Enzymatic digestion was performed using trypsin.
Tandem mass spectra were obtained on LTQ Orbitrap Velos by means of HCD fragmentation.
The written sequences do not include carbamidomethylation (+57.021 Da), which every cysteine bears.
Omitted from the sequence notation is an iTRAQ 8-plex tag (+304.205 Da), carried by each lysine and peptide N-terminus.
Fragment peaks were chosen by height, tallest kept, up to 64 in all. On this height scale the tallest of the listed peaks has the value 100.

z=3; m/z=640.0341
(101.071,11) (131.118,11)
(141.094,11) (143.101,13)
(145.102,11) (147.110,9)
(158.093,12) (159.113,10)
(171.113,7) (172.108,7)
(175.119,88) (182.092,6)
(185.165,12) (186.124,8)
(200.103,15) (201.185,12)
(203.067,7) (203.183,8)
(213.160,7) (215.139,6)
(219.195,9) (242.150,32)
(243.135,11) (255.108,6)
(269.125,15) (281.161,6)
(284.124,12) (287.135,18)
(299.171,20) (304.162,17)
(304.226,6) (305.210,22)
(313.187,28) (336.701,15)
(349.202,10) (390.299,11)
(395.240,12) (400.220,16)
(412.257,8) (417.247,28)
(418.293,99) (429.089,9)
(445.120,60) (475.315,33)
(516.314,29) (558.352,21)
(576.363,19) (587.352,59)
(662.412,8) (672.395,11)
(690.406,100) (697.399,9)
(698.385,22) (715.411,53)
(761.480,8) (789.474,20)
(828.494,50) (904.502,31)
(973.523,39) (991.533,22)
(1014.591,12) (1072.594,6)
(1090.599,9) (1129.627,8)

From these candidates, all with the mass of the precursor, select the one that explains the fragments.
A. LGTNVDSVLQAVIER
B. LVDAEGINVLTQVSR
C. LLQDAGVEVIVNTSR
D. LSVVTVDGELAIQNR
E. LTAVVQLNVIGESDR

A (LGTNVDSVLQAVIER). How many b and y ions match? 17 for A, 2 for B, 2 for C, 2 for D and 2 for E.

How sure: confident, 99%
Explained peaks: 690.406 [b4], 418.293 [b1], 175.119 [y1], 587.352 [y5], 715.411 [y6], 828.494 [y7], 973.523 [b7-H2O], 475.315 [b2], 242.150 [internal LQ], 904.502 [b6], 516.314 [y4], 313.187 [internal LQA], 417.247 [y3], 305.210 [intact tag], 698.385 [y6-NH3], 991.533 [b7], 558.352 [b3-H2O], 299.171 [internal QAV], 789.474 [b5], 576.363 [b3], 287.135 [y2-NH3], 304.162 [y2], 400.220 [y3-NH3], 200.103 [internal QA], 1014.591 [y9], 185.165 [internal VL-CO], 158.093 [y1-NH3], 390.299 [a1], 672.395 [b4-H2O], 243.135 [internal IE], 101.071 [imm(Q)], 349.202 [y6-H2O²⁺], 697.399 [y6-H2O], 1090.599 [b8], 662.412 [a4], 761.480 [a5], 1129.627 [y10], 412.257 [internal VLQA], 203.067 [internal DS], 171.113 [internal AV], 172.108 [internal QA-CO], 213.160 [internal VL], 215.139 [internal IE-CO], 1072.594 [b8-H2O]